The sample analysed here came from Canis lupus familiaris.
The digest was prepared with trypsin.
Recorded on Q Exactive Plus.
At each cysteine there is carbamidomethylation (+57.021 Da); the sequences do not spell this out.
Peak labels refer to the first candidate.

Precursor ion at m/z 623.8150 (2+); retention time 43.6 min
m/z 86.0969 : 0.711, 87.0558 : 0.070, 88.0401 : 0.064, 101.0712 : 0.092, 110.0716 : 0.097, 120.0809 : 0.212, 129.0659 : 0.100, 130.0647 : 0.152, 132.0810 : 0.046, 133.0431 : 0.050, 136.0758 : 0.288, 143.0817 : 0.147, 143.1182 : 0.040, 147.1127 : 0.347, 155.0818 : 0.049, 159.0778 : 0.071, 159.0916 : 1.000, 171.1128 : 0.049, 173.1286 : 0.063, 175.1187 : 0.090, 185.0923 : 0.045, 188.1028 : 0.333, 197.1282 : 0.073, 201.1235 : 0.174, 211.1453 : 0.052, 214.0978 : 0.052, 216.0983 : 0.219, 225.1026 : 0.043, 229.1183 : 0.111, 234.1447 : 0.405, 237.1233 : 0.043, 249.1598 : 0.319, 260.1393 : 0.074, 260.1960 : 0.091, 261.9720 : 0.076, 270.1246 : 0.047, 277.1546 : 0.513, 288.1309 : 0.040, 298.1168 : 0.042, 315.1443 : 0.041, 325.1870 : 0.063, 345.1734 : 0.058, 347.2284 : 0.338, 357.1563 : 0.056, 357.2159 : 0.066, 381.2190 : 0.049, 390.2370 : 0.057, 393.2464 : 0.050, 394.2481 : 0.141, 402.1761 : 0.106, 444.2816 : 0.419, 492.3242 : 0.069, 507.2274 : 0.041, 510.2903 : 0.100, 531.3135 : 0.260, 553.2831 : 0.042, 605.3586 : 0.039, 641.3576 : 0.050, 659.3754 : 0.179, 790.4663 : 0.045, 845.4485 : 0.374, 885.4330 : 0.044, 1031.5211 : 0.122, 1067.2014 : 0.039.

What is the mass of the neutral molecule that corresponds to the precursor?
The value is 1245.615 Da, the product of (m/z − 1.00728) and 2.

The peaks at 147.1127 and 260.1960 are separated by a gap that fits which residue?
The spacing comes out at 113.0833. That corresponds to leucine or isoleucine (L/I), residue mass 113.0841.

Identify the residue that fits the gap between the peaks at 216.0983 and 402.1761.
A difference of 186.0778 is observed; it matches tryptophan (W), residue mass 186.0793.

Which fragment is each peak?
147.1127 → y1+
260.1960 → y2+
347.2284 → y3+
444.2816 → y4+
531.3135 → y5+
659.3754 → y6+
845.4485 → y7+
1031.5211 → y8+
216.0983 → b2+
402.1761 → b3+
641.3576 → y6-H2O+
87.0558 → a1+
188.1028 → a2+
173.1286 → internal SI-CO
185.0923 → internal SP
201.1235 → internal SI
315.1443 → internal WQ
86.0969 → Imm-L/I
101.0712 → Imm-Q
159.0916 → Imm-W

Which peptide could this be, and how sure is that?
NTWWQSPSIK [0.99]

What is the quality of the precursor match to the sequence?
Calc. m/z 623.8144, error +1.0 ppm.

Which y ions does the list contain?
y1, y2, y3, y4, y5, y6, y7 and y8.

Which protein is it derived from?
Laminin subunit alpha-2 (LAMA2, A0A8P0SPP3), residues 104 to 113; it is shared, with other genes numbering 6.